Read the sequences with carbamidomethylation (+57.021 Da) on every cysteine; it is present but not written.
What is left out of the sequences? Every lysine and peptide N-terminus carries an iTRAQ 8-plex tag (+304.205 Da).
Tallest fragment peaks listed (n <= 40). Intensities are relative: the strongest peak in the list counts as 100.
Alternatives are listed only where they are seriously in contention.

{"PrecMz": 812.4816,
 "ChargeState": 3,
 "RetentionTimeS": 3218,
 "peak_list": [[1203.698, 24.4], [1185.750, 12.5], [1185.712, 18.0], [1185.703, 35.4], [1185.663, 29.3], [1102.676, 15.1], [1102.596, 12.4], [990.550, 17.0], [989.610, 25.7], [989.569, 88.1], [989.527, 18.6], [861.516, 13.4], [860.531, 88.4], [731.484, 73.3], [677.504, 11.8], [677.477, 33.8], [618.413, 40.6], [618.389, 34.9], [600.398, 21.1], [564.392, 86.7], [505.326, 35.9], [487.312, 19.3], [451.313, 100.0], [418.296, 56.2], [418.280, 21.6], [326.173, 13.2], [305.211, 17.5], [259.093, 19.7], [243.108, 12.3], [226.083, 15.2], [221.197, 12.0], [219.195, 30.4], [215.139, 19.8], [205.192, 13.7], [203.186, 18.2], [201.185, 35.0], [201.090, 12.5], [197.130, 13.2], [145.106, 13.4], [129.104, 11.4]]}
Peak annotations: 243.108 [int NQ], 305.211 [tag ion], 418.296 [b1], 451.313 [y1], 487.312 [b2-H2O], 505.326 [b2], 564.392 [y2], 600.398 [b3-H2O], 618.413 [b3], 677.477 [y3], 731.484 [b4], 860.531 [b5], 989.569 [b6], 1102.676 [b7], 1185.703 [b8-H2O], 1203.698 [b8]
Match: LSLLEELTLAENQLLK (firm)
Calculated mass: 2434.4508 Da | Error: -11.4 ppm | Bond coverage: 11 of 15 | Protein match: Mimecan (OGN, A0ABI7X2D5) | Position in protein: 166-181 | Species: Felis catus

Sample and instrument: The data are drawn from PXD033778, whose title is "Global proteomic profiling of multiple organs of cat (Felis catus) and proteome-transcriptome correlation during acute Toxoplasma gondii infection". Sample origin: Felis catus. Sample details: time: 7 days post-infection. Protease for the digest: trypsin. The mass spectrometer was TripleTOF 5600.